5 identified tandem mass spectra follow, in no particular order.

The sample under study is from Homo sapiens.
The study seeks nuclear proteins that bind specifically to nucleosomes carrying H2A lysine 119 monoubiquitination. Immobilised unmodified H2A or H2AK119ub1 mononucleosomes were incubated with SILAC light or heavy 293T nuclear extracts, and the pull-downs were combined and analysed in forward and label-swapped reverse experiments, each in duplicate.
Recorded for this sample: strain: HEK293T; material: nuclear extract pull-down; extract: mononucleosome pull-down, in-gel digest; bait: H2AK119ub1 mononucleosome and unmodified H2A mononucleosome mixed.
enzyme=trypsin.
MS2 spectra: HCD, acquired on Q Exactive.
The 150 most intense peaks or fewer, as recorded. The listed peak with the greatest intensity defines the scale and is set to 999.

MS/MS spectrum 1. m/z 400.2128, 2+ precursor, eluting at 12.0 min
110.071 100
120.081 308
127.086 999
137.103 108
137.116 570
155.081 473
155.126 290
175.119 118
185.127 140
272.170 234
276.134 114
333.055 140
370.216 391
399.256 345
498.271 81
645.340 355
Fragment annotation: y1 = 155.13, y3 = 370.22, y4 = 498.27, y5 = 645.34, b2 = 155.08, y1-18 = 137.12, a2 = 127.09, internal FQ = 276.13, imm(F) = 120.08
Best hit: GPFQSQK(+8)
ID confidence: confident, 99%
Chemical formula: C29[13C]6H54N8[15N]2O11
Source protein: HMG box transcription factor BBX (BBX, Q8WY36)

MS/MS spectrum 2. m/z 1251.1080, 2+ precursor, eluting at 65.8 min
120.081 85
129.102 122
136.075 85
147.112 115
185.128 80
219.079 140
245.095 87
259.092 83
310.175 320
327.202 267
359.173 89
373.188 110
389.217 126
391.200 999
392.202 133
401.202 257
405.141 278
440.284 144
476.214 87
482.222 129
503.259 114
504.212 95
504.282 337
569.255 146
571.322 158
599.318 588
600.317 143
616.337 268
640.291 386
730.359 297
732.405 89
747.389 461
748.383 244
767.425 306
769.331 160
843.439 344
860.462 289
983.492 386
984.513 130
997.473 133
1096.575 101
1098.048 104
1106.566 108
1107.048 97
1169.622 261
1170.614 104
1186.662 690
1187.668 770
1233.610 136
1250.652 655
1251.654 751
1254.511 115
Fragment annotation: y1 = 185.13, y3 = 401.20, y7 = 767.43, y9 = 983.49, y10 = 1096.58, y22(2+) = 1106.57, b2 = 219.08, b4 = 405.14, b5 = 504.21, y22-17(2+) = 1098.05, a5 = 476.21
Best hit: SMADVLGDGGNSSLTISEGPIVSER(+10)
ID confidence: probable, 90%
Chemical formula: C96[13C]6H171N25[15N]4O41S
Source protein: Protein ELYS (AHCTF1, Q8WYP5)

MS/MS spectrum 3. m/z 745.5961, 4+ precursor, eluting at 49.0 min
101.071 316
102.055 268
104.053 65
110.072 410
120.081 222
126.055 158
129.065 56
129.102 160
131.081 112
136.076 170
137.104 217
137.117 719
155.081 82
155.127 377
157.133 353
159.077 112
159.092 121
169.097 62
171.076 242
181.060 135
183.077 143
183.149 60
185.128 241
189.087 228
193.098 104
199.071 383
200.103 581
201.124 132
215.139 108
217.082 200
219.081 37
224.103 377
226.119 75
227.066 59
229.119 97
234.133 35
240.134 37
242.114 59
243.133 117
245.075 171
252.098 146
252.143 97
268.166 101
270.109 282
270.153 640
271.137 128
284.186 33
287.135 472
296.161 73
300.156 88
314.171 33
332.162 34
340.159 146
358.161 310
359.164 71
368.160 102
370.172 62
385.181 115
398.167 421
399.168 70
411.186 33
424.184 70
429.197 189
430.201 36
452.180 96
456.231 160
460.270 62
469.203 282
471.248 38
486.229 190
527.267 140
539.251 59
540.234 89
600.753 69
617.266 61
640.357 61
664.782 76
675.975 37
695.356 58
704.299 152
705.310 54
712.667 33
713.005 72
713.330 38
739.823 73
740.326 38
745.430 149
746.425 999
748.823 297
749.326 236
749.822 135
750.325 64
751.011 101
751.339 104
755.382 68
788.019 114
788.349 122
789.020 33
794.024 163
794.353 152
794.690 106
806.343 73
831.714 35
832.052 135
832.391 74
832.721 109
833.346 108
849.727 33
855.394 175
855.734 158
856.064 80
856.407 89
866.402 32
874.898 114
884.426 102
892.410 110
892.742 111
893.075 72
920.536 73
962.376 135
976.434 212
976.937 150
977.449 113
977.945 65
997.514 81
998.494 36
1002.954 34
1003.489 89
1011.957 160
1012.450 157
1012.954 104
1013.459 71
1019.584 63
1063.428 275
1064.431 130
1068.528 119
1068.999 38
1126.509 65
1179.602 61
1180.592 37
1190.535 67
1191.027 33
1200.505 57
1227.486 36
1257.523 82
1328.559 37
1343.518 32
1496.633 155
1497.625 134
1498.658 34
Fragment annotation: y1 = 155.13, y2 = 270.15, y3 = 385.18, y3(2+) = 193.10, y4 = 486.23, y5 = 617.27, y6 = 704.30, y7 = 833.35, y8 = 962.38, y9 = 1063.43, y10 = 1200.51, y10(2+) = 600.75, y11 = 1257.52, y12 = 1328.56, y12(2+) = 664.78, y14 = 1496.63, y14(2+) = 748.82, y15(2+) = 806.34, y18(2+) = 976.43, y19(2+) = 1011.96, y20(3+) = 712.67, y21(3+) = 751.01, y22(2+) = 1190.54, y22(3+) = 794.02, y23(3+) = 831.71, y24(3+) = 855.39, y27(4+) = 713.33, b2 = 217.08, b24(3+) = 832.05, y1-18 = 137.12, y2-18 = 252.14, y3-17 = 368.16, y14-18(2+) = 739.82, y19-18(2+) = 1002.95, b2-18 = 199.07, b3-18 = 270.11, b4-18 = 398.17, b5-18 = 469.20, a1 = 102.06, a2 = 189.09, internal AG = 129.07, internal SA-28 = 131.08, internal AI-28 = 157.13, internal SA = 159.08, internal PA = 169.10, internal AI = 185.13, internal AQ = 200.10, internal DL-28 = 201.12, internal IE-28 = 215.14, internal SM = 219.08, internal ED-18 = 227.07, internal DL = 229.12, internal PAA = 240.13, internal IE = 243.13, internal ED = 245.08, internal FK(+8) = 284.19, internal SAQ = 287.14, internal AIE-18 = 296.16, internal DLA = 300.16, internal AIE = 314.17, internal IED = 358.16, internal AIED = 429.20, internal GFK(+8)D = 456.23, internal IEDL = 471.25, imm(Q) = 101.07, imm(M) = 104.05, imm(H) = 110.07, imm(F) = 120.08, internal IED 13C = 359.16, b4-18 13C = 399.17, internal AIED 13C = 430.20, y20(3+) 13C = 713.01, y14-18(2+) 13C = 740.33, y14(2+) 13C = 749.33, y14(2+) 13C2 = 749.82, y14(2+) 13C3 = 750.33, y21(3+) 13C = 751.34, y22(3+) 13C = 794.35, y22(3+) 13C2 = 794.69, b24(3+) 13C = 832.39, b24(3+) 13C2 = 832.72, y24(3+) 13C = 855.73, y24(3+) 13C2 = 856.06, y18(2+) 13C = 976.94, y19(2+) 13C = 1012.45, y19(2+) 13C2 = 1012.95, y19(2+) 13C3 = 1013.46, y9 13C = 1064.43, y22(2+) 13C = 1191.03, y14 13C = 1497.63
Best hit: ESAQAIEDLAGFK(+8)DPAAGHTEESMTDDK(+8)
ID confidence: confident, 99%
Chemical formula: C111[13C]12H191N29[15N]4O50S
Source protein: Proliferation marker protein Ki-67 (MKI67, P46013)

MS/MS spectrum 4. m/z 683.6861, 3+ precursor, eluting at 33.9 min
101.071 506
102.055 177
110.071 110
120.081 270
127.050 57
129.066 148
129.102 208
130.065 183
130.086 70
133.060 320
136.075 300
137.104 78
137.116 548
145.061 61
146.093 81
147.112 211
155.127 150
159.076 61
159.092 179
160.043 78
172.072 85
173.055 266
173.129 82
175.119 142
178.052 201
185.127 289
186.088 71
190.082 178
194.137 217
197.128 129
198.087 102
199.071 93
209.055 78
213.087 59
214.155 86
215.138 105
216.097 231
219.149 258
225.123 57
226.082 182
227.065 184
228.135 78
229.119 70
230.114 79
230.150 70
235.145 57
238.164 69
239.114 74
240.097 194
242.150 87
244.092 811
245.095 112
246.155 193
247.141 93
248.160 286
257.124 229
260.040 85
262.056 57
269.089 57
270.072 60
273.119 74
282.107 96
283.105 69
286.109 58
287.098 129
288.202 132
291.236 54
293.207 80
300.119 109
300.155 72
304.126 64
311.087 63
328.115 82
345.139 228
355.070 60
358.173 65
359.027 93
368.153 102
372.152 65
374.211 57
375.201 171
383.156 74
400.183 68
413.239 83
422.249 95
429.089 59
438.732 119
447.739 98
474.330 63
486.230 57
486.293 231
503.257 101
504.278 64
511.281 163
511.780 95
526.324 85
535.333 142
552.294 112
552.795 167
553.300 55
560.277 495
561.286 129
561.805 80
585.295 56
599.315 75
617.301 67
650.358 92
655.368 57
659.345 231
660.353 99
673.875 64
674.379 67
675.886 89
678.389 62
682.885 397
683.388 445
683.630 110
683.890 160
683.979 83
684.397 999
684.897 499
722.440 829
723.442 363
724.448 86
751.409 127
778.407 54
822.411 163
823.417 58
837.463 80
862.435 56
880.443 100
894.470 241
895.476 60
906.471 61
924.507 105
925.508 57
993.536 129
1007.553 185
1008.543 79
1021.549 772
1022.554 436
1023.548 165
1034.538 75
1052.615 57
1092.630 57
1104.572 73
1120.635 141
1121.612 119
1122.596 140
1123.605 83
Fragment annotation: y1 = 133.06, y2 = 190.08, y3 = 304.13, b2 = 194.14, b3 = 293.21, b4 = 422.25, b5 = 535.33, b6 = 650.36, b7 = 778.41, b8 = 906.47, b9 = 1034.54, y2-18 = 172.07, y2-17 = 173.06, y3-17 = 287.10, y4-17 = 400.18, imm(Q) = 101.07, imm(E) = 102.06
Best hit: GK(+8)VEIDQQQLTQQQLNGN
ID confidence: probable, 90%
Chemical formula: C78[13C]6H141N25[15N]2O32
Source protein: PHD finger protein 6 (PHF6, Q8IWS0)

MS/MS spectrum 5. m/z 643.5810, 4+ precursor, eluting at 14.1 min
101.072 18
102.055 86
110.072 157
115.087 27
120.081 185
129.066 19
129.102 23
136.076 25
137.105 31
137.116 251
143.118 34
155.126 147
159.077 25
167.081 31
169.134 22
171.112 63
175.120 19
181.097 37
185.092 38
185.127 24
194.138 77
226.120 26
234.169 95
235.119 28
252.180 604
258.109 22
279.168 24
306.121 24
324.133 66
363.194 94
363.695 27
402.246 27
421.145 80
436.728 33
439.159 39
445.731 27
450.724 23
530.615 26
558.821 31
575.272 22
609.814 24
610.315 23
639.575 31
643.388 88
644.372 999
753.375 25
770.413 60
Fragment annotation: y1 = 155.13, y2 = 252.18, y12(2+) = 609.81, y16(2+) = 770.41, b3 = 324.13, b4 = 439.16, b5 = 575.27, y1-18 = 137.12, y2-18 = 234.17, b3-18 = 306.12, b4-18 = 421.15, b7-18 = 753.38, b8-18(2+) = 450.72, a1 = 102.06, a2 = 159.08, internal GA-28 = 101.07, internal GA = 129.07, internal SP-18 = 167.08, internal SP = 185.09, internal GK(+8) = 194.14, internal PH = 235.12, imm(H) = 110.07, imm(F) = 120.08, y12(2+) 13C = 610.32
Best hit: EGHDK(+8)PVFNGAGK(+8)PHSSTSSPSVPK(+8)
ID confidence: probable, 90%
Chemical formula: C92[13C]18H171N27[15N]6O37
Source protein: Protein SPT2 homolog (SPTY2D1, Q68D10)